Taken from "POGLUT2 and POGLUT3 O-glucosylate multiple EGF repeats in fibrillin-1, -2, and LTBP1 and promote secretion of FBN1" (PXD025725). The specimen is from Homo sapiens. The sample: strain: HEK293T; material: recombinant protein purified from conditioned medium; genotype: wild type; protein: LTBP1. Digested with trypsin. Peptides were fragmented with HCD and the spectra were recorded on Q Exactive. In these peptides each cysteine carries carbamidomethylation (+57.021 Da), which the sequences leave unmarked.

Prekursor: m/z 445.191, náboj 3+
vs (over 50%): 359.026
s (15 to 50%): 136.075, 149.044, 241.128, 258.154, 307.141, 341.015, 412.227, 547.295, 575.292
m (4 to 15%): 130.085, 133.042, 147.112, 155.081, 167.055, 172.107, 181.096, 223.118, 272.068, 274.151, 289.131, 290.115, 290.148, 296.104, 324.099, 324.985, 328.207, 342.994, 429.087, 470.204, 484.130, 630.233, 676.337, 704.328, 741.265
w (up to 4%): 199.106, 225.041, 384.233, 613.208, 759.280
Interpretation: TRPGYECYCK
Posterior probability: 99%
Chemical formula: C56H84N16O18S2
Theoretical neutral mass: 1332.5591 Da
Bond coverage: 7 of 9
Precursor neutral mass: 1332.551 Da
Order not shown by the fragments: T1-R2, P3-G4
Labelled peaks: 147.112 [y1]; 307.141 [y2]; 470.204 [y3]; 630.233 [y4]; 759.280 [y5]; 258.154 [b2]; 412.227 [b4]; 575.292 [b5]; 704.328 [b6]; 130.085 [y1-NH3]; 289.131 [y2-H2O]; 290.115 [y2-NH3]; 613.208 [y4-NH3]; 741.265 [y5-H2O]; 241.128 [b2-NH3]; 384.233 [a4]; 547.295 [a5]; 676.337 [a6]; 155.081 [internal PG]; 296.104 [internal CY-CO]; 324.099 [internal CY]; 484.130 [internal CYC]; 133.042 [imm(C(cam))]; 136.075 [imm(Y)]